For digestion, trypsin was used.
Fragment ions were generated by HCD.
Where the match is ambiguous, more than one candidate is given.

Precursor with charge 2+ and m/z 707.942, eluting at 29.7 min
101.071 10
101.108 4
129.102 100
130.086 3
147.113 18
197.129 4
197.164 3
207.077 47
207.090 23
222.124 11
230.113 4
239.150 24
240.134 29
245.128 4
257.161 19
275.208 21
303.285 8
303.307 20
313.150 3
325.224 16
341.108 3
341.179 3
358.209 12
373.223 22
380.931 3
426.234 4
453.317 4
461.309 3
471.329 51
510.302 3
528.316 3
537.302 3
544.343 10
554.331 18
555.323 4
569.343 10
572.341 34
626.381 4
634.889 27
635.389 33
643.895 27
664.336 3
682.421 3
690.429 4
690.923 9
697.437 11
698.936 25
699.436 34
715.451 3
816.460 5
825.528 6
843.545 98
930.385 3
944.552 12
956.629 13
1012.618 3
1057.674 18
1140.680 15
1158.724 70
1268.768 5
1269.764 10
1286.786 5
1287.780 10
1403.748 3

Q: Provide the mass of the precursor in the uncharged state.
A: By the relation M = (m/z − 1.00728) × 2, M is 1413.869 Da.

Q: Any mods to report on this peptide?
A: Nope.

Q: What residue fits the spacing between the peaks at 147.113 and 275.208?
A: The gap is 128.095, which matches lysine (K), residue mass 128.095.

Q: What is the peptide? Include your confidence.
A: KQTTLPFKPVKK
Estimated confidence: 0.99

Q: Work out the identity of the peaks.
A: 129.102 -> y1-H2O, 843.545 -> y7, 1158.724 -> y10, 471.329 -> y4, 699.436 -> precursor-NH3++, 572.341 -> b5, 635.389 -> b11++ iso1, 240.134 -> b2-NH3, 634.889 -> b11++, 643.895 -> y11++, 698.936 -> precursor-H2O++, 239.150 -> b2-H2O, 373.223 -> internal-PFK, 275.208 -> y2, 257.161 -> b2, 1057.674 -> y9, 554.331 -> b5-H2O, 147.113 -> y1, 325.224 -> internal-KPV, 1140.680 -> b10, 956.629 -> y8, 944.552 -> b8, 358.209 -> b3, 697.437 -> internal-PFKPVK, 101.071 -> Imm-Q, 569.343 -> internal-PFKPV, 544.343 -> a5, 1269.764 -> y11-NH3, 1268.768 -> b11, 1286.786 -> y11, 816.460 -> b7, 245.128 -> internal-PF, 197.129 -> internal-PV, 626.381 -> b11-NH3++, 453.317 -> y4-H2O, 101.108 -> a1, 230.113 -> internal-QT, 341.179 -> b3-NH3, 130.086 -> y1-NH3

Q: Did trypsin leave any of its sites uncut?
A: The count is 2, after K1 and K11.